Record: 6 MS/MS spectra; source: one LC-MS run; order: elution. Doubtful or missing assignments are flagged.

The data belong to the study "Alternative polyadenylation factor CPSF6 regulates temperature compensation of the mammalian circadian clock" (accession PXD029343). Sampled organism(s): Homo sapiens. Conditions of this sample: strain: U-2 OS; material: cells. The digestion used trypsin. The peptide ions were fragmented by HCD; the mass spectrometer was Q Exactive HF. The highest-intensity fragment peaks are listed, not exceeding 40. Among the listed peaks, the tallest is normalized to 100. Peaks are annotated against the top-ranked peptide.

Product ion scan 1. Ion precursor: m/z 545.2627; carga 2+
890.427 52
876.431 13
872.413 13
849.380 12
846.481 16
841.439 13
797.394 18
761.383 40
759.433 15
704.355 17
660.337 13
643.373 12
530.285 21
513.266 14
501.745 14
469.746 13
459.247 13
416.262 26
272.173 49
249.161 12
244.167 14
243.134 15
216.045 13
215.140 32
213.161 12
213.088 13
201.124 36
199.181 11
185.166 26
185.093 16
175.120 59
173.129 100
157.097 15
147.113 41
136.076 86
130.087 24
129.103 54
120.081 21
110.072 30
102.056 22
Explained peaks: 175.120 [y1], 459.247 [y3], 530.285 [y4], 643.373 [y5], 501.745 [y8 2+], 185.093 [b2], 841.439 [y7-CH4SO], 469.746 [y8-CH4SO 2+], 157.097 [a2], 513.266 [p-CH4SO 2+], 110.072 [imm. H], 120.081 [imm. F]
Top hit: SPDM[Oxidation]LAHFR
Estimated confidence: 99%
Modified residues: oxidation on M4 | Explained intensity: 23% | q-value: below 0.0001 | Protein match: AP-1 complex subunit gamma-1 (AP1G1, O43747) | Protein positions: 205-213 | Order taken from the database: D3-M4, H7-F8

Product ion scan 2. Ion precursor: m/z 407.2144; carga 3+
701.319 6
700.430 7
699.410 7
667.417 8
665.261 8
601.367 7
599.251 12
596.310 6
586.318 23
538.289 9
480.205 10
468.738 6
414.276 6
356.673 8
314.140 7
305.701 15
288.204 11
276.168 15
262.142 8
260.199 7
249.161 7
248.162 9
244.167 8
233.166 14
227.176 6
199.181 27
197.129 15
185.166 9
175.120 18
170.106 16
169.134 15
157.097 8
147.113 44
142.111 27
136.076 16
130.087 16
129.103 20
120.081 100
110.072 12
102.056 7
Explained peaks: 175.120 [y1], 538.289 [y4], 468.738 [y7 2+], 157.097 [a2], 110.072 [imm. H], 120.081 [imm. F], 136.076 [imm. Y]
Top hit: SPVFNHSLYR
Estimated confidence: 70%
Runners-up: DKLDETGNSLK - 10%; something else - 20%
Another sequence also explains some of the peaks.

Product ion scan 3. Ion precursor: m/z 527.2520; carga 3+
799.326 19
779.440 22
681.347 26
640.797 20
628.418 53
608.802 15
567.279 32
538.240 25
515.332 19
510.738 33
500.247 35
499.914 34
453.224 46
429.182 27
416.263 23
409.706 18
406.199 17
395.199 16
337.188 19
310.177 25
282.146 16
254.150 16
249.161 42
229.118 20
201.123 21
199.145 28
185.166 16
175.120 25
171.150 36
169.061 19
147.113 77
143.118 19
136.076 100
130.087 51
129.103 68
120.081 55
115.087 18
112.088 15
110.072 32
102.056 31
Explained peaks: 147.113 [y1], 310.177 [y2], 681.347 [y5], 409.706 [y6 2+], 453.224 [y7 2+], 510.738 [y8 2+], 567.279 [y9 2+], 640.797 [y10 2+], 129.103 [y1-H2O], 130.087 [y1-NH3], 608.802 [y10-CH4SO 2+], 169.061 [b2-H2O], 282.146 [b3-H2O], 429.182 [b4-H2O], 102.056 [a1], 201.123 [internal LD-CO], 229.118 [internal LD], 406.199 [internal ELY], 110.072 [imm. H], 136.076 [imm. Y]
Top hit: EGLM[Oxidation]LDSHEELYK
Estimated confidence: 99%
Modified residues: oxidation on M4 | Explained intensity: 56% | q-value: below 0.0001 | Protein match: Cytoplasmic dynein 1 heavy chain 1 (DYNC1H1, Q14204) | Protein positions: 3040-3052 | Order taken from the database: E1-L3, E9-L11

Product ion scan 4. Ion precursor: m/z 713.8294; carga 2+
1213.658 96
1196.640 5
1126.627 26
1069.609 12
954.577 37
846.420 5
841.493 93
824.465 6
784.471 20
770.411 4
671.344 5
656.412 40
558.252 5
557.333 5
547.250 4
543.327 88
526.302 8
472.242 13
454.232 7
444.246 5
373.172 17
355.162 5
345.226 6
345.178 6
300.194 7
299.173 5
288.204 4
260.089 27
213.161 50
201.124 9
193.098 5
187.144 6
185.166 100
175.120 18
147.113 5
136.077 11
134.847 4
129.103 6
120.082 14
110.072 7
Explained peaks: 175.120 [y1], 547.250 [y4], 846.420 [y6], 120.082 [imm. F]
Top hit: TGFQM[Oxidation]WLEENR
Estimated confidence: 90%
Modified residues: oxidation on M5 | Explained intensity: 5% | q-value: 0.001 | Protein match: WD repeat and HMG-box DNA-binding protein 1 (WDHD1, O75717) | Protein positions: 1020-1030 | Order taken from the database: T1-M5, W6-L7, E8-N10
Probable second peptide in the scan: VLSGDLGQLPTGIR/2 at m/z 713.41, with 213.161 [b2], 288.204 [y2], 300.194 [b3], 345.226 [y3], 472.242 [b5], 543.327 [y5], 656.412 [y6], 784.471 [y7], 841.493 [y8], 954.577 [y9], 1126.627 [y11], 1213.658 [y12]

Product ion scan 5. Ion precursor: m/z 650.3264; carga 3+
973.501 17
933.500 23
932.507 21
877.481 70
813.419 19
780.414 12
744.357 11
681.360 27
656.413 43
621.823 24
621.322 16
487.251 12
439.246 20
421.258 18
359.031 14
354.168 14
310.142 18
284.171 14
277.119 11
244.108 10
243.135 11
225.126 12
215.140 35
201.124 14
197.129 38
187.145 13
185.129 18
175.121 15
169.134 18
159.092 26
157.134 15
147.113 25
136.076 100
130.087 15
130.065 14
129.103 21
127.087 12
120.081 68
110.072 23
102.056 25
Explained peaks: 147.113 [y1], 813.419 [y6], 185.129 [b2], 129.103 [y1-H2O], 130.087 [y1-NH3], 681.360 [y5-H2O], 157.134 [a2], 102.056 [imm. E], 120.081 [imm. F], 136.076 [imm. Y]
Top hit: IAQDLEM[Oxidation]YGVNYFEIK
Estimated confidence: 60%
Runners-up: something else - 40%

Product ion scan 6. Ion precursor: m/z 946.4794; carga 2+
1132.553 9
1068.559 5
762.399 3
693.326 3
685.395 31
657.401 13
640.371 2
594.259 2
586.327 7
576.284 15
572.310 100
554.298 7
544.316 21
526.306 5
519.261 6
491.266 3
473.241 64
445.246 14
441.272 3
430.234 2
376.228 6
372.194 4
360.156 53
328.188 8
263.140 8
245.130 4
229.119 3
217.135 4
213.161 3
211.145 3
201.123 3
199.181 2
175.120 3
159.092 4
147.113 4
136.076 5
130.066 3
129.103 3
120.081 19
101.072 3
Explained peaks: 147.113 [y1], 594.259 [y5], 693.326 [y6], 1132.553 [y10], 372.194 [b3], 519.261 [b4], 576.284 [b5], 129.103 [y1-H2O], 1068.559 [y10-CH4SO], 491.266 [a4], 101.072 [imm. Q], 120.081 [imm. F], 159.092 [imm. W]
Top hit: [Gln->pyro-Glu]-QIFFGLAPGWVVNM[Oxidation]ADK
Estimated confidence: 90%
Modified residues: cyclisation to pyroglutamate on the N-terminus and oxidation on M14 | Explained intensity: 17% | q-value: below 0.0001 | Protein match: Large ribosomal subunit protein uL15m (MRPL15, Q9P015) | Protein positions: 264-280 | Order taken from the database: Q1-F3, L6-A7, P8-V11, N13-D16